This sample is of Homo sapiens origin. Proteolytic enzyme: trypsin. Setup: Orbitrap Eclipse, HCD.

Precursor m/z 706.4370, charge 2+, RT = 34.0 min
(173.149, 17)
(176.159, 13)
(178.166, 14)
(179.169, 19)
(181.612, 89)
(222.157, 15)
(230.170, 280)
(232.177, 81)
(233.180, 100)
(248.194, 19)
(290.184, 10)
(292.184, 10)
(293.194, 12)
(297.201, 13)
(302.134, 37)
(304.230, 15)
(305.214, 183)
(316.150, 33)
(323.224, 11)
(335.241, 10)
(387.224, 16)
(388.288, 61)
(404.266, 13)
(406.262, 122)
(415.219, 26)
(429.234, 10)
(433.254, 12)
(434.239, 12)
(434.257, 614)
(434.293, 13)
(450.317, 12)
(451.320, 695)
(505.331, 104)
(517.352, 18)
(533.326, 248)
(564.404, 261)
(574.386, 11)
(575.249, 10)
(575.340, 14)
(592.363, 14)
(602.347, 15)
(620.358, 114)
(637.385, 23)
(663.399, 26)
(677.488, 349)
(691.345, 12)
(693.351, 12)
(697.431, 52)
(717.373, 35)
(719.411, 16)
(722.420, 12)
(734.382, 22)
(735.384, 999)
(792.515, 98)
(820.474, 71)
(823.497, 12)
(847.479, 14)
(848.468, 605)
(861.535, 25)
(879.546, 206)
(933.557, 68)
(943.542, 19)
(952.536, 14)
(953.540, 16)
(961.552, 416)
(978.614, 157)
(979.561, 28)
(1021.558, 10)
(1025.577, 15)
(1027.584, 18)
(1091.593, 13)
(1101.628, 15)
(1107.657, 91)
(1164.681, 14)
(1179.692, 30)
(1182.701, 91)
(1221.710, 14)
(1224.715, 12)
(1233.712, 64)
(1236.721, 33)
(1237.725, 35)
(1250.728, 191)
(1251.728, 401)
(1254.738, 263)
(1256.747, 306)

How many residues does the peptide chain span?
Peptide length = 7 residues.

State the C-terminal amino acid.
Residue: lysine (K).

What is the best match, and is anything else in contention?
[TMTpro]-EVSDLIK[TMTpro] (confidence 99%)

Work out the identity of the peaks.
{"internal VSD": 302.134, "whole tag": 305.214, "internal SDL": 316.150, "a1": 406.262, "internal VSDL": 415.219, "internal SDLI": 429.234, "b1": 434.257, "y1-NH3": 434.293, "y1": 451.320, "a2": 505.331, "b2": 533.326, "y2": 564.404, "a3": 592.363, "b3-H2O": 602.347, "b3": 620.358, "y3": 677.488, "precursor-H2O²⁺": 697.431, "b4-H2O": 717.373, "b4": 735.384, "y4": 792.515, "a5": 820.474, "b5": 848.468, "y5-H2O": 861.535, "y5": 879.546, "a6": 933.557, "b6-H2O": 943.542, "b6": 961.552, "y6": 978.614}

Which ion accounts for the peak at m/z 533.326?
m/z 533.326 corresponds to b2, i.e. the first 2 residues (EV), charge 1+.

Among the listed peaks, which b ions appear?
b1, b2, b3, b4, b5 and b6.